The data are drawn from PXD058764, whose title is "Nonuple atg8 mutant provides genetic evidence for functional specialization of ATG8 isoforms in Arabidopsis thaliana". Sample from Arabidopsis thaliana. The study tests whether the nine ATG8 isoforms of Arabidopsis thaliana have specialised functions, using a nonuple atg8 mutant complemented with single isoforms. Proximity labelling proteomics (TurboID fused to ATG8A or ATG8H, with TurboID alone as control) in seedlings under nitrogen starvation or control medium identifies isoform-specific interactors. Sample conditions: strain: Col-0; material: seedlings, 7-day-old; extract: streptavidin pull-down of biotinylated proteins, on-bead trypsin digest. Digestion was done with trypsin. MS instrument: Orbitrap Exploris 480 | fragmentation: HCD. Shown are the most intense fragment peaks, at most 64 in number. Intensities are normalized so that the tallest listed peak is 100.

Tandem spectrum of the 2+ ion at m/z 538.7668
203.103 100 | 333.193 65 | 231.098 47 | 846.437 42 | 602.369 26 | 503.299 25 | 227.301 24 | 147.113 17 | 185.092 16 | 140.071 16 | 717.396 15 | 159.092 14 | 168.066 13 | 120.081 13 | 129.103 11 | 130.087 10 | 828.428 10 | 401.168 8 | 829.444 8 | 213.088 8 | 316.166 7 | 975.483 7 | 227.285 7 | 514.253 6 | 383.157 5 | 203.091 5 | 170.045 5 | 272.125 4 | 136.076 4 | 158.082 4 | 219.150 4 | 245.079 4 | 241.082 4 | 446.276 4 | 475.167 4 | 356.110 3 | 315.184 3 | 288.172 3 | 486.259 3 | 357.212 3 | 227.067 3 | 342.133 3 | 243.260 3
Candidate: TEEDVGIWK (0.99)
Modified residues: none
Mass error: +0.4 ppm
Backbone bonds with an ion: 8 of 8
Neutral mass: 1075.519 Da
Order not fixed by the main ion series: none
Fragment matches:
a2: 203.103
y2: 333.193
b2: 231.098
y7: 846.437
y5: 602.369
y4: 503.299
y1: 147.113
y6: 717.396
imm. W: 159.092
y1-H2O: 129.103
y1-NH3: 130.087
y7-H2O: 828.428
internal EDVG: 401.168
b2-H2O: 213.088
y2-NH3: 316.166
y8: 975.483
internal DVG: 272.125
internal ED: 245.079
y3: 446.276
b4: 475.167
y2-H2O: 315.184
internal ED-H2O: 227.067
b3-H2O: 342.133